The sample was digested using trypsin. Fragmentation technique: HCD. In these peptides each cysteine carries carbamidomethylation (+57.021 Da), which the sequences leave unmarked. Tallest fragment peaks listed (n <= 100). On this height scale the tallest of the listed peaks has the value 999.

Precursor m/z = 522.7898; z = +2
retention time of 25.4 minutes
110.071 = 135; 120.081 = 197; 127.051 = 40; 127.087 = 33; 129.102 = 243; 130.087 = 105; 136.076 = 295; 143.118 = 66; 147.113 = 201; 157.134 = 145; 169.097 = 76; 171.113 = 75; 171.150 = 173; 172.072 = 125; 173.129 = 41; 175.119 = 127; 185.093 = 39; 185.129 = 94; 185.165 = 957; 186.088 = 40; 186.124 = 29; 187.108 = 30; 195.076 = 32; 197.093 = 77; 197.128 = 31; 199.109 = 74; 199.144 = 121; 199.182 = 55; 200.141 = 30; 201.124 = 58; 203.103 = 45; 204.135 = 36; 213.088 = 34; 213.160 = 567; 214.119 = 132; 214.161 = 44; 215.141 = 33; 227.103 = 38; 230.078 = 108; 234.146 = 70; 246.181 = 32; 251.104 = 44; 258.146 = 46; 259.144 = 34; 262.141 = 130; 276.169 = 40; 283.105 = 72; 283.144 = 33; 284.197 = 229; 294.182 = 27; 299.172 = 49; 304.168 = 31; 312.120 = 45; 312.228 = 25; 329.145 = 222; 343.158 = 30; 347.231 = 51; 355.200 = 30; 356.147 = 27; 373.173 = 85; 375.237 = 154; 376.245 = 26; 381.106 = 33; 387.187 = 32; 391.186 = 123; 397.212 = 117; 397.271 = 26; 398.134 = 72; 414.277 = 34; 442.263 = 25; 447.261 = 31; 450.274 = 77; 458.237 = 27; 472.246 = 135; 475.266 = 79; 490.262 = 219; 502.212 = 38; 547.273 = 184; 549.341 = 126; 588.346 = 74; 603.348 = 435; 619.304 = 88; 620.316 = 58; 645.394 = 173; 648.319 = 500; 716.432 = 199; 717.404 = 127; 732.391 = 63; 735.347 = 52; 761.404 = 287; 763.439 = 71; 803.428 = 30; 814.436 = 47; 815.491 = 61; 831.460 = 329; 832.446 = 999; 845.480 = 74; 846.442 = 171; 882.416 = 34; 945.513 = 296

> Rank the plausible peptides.
VNDIIDVTR, very high

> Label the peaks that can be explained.
ion	m/z
y1	175.12
a2	186.12
b2-NH3	197.09
b2	214.12
y2-NH3	259.14
y2	276.17
b3-NH3	312.12
b3	329.15
y3	375.24
y4	490.26
y5	603.35
y6	716.43
y7-NH3	814.44
y7	831.46
Further peaks fit a co-eluting peptide: VLAITGVEDK/2 at m/z 522.80, with y1 147.11, b2 213.16, y2 262.14, b3 284.20, y3 391.19, y5 547.27, y6 648.32, y7 761.40, y8 832.45